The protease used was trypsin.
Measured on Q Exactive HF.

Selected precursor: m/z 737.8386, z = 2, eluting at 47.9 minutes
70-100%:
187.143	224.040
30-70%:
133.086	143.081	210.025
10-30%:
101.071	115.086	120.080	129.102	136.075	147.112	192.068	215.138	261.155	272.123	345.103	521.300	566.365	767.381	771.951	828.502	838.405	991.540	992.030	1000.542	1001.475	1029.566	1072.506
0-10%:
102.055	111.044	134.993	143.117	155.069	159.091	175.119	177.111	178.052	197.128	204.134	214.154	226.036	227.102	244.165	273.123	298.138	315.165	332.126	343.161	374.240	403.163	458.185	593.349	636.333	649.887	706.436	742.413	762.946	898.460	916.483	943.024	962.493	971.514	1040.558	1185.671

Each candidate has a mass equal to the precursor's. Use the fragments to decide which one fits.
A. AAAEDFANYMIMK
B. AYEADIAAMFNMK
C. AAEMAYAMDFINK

C

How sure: 0.99
Peak identities: 147.112 -> y1; 261.155 -> y2; 374.240 -> y3; 521.300 -> y4; 636.333 -> y5; 767.381 -> y6; 838.405 -> y7; 1001.475 -> y8; 1072.506 -> y9; 143.081 -> b2; 272.123 -> b3; 403.163 -> b4; 129.102 -> y1-H2O; 115.086 -> a2; 332.126 -> int(AEM); 102.055 -> E immonium; 120.080 -> F immonium; 136.075 -> Y immonium